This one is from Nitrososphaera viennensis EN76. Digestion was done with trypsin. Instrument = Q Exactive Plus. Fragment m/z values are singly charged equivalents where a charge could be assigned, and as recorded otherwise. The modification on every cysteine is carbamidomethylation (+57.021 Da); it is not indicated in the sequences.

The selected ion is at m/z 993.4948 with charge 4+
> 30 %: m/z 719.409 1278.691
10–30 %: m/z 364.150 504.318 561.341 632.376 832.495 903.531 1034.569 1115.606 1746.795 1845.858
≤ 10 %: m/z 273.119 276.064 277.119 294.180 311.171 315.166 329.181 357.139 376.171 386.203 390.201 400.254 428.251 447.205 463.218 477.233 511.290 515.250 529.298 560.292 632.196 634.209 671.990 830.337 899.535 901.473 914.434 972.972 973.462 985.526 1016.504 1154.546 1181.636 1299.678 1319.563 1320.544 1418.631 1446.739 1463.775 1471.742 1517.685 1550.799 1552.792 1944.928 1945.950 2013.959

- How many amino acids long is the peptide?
  It contains 37 residues.

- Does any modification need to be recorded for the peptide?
  No.

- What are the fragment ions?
  y2+ +FK at 294.18, y4+ +PL at 504.32, y5+ +G at 561.34, y6+ +A at 632.38, y7+ +S at 719.41, y8+ +I at 832.50, y9+ +A at 903.53, y10+ +M at 1034.57, y11+ +F at 1181.64, y12+ +P at 1278.69, y14+ +GQ at 1463.78, y15+ +S at 1550.80, b3+ +ITN at 329.18, b4+ +V at 428.25, b5+ +T at 529.30, b8+ +TIR at 899.54, b10+ +DT at 1115.61, b12+ +PS at 1299.68, b14+ +GD at 1471.74, b16+ +CD at 1746.80, b17+ +V at 1845.86, b18+ +V at 1944.93, b18++ at 972.97, b21++ +SFE at 1154.55, y14-NH3+ at 1446.74, b3-H2O+ at 311.17, b5-H2O+ at 511.29, b17-H2O++ at 914.43, b19-H2O+ at 2013.96, a4+ at 400.25, SGQ internal at 273.12, DC internal at 276.06, FE internal at 277.12, TNV internal at 315.17, PSGD internal at 357.14, SFE internal at 364.15, PFM internal at 376.17, LSGQ internal at 386.20, FEL internal at 390.20, PFMA internal at 447.21, VSFE internal at 463.22, SFEL internal at 477.23, PFMAI internal at 560.29, PSGDCD internal at 632.20

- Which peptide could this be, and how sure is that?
  * ITNVTTIRDTPSGDCDVVSFELSGQPFMAISAGPLFK: secure

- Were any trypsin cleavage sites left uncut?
  The peptide has 1, after R8.

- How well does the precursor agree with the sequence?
  The expected m/z is 993.4946, making the error +0.2 ppm.

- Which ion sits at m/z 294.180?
  You are looking at y2+ at m/z 294.180, which corresponds to the last 2 residues (FK), charge 1+.

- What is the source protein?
  3-demethylubiquinone-9 3-methyltransferase (NVIE_028870, A0A060HVT4), residues 35 to 71.